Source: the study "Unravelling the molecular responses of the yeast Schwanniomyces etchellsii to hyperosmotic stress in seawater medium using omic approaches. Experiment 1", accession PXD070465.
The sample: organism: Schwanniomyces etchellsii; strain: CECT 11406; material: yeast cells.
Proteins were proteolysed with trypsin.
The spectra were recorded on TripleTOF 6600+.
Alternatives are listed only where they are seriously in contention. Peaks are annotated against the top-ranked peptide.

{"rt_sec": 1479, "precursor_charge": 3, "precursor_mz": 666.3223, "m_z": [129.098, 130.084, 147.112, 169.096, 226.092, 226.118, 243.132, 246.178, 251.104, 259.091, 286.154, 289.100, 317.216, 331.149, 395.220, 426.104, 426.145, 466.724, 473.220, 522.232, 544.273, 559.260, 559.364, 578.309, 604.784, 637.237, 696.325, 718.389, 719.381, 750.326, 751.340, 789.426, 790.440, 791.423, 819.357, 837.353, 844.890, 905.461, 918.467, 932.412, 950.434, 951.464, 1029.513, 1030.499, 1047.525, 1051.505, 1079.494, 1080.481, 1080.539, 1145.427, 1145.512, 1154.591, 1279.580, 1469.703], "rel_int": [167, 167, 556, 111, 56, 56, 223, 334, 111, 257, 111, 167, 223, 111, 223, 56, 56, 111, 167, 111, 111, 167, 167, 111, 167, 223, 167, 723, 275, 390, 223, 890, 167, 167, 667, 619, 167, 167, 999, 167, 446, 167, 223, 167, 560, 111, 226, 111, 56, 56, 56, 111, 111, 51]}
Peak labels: 130.084 y1-NH3 | 147.112 y1 | 243.132 LE internal | 246.178 y2 | 251.104 a2 | 259.091 EE internal | 317.216 y3 | 395.220 y7^2 | 466.724 b8-H2O^2 | 637.237 b5 | 718.389 y6 | 750.326 b6 | 789.426 y7 | 819.357 b7-H2O | 837.353 b7 | 918.467 y8 | 950.434 b8 | 1029.513 y9-H2O | 1030.499 y9-NH3 | 1047.525 y9 | 1079.494 b9 | 1279.580 b11
Proposed sequence: DYKDDLSLEEAC[Carbamidomethyl]QLAVK
Probability correct: 0.99
Alternative assignments: none
Mass error: -0.4 ppm; Explained intensity: 67%; Measured neutral mass: 1995.945 Da; Residues the ladder does not order: D1-D5, C12-L14